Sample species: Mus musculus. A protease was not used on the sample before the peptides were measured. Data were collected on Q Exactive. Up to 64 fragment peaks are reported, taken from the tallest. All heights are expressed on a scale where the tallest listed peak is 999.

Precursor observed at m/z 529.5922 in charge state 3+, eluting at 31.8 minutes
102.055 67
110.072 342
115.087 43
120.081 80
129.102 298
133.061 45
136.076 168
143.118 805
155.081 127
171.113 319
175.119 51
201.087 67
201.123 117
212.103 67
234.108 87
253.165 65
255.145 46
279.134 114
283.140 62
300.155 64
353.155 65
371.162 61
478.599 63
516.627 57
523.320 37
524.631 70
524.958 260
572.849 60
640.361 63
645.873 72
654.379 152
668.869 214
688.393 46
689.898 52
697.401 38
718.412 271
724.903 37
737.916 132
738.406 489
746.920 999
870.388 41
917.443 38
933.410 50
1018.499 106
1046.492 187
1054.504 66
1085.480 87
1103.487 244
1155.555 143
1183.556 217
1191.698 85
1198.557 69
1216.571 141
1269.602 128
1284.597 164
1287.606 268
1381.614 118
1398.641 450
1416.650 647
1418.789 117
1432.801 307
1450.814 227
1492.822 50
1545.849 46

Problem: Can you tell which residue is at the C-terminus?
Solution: N, asparagine.

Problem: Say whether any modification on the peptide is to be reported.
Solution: Yes - carbamidomethylation on C10.

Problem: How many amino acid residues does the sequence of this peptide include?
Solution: Number of residues: 14.

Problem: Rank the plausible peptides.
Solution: AVEAISDRTC(+57.02)IHTN 99%

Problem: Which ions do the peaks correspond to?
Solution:
imm E 102.055
imm H 110.072
y1 133.061
a2 143.118
b2 171.113
y2 234.108
b3 300.155
y3-H2O 353.155
y3 371.162
y9-H2O 1085.480
y9 1103.487
y10-H2O 1198.557
y10 1216.571
y11-H2O 1269.602
y11 1287.606
y12-H2O 1398.641
y12 1416.650

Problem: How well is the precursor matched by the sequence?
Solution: Theoretical m/z 529.5912; mass error +1.8 ppm.